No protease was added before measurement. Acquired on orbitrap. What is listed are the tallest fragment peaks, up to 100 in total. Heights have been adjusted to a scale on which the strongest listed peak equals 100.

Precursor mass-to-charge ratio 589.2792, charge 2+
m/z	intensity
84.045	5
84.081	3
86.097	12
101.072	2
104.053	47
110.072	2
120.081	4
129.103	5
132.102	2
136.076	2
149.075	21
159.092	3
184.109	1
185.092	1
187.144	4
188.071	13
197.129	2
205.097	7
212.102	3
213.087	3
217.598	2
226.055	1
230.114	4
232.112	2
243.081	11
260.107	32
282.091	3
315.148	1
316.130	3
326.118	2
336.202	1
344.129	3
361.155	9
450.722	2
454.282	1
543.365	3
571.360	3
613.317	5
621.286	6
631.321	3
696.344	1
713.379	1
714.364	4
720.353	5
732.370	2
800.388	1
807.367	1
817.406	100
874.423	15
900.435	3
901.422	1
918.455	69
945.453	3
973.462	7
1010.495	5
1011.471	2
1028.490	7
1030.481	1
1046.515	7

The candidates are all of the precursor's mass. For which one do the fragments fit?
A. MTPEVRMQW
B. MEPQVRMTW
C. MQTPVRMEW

Candidate C, MQTPVRMEW. In terms of matched b and y ions, the counts are 5 for A, 3 for B and 10 for C.

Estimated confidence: confident, 99%
Labelled peaks:
* 817.406 = y6
* 918.455 = y7
* 104.053 = imm M
* 260.107 = b2
* 243.081 = b2-NH3
* 361.155 = b3
* 973.462 = b8
* 1046.515 = y8
* 205.097 = y1
* 621.286 = y4
* 84.045 = imm E-H2O
* 720.353 = y5
* 613.317 = internal-PVRME
* 230.114 = internal-QT
* 344.129 = b3-NH3
* 159.092 = imm W
* 900.435 = y7-H2O
* 316.130 = y2-H2O
* 212.102 = internal-QT-H2O
* 101.072 = imm Q
* 450.722 = y7-H2O 2+
* 232.112 = a2
* 197.129 = internal-PV
* 901.422 = y7-NH3
* 713.379 = b6
* 454.282 = internal-TPVR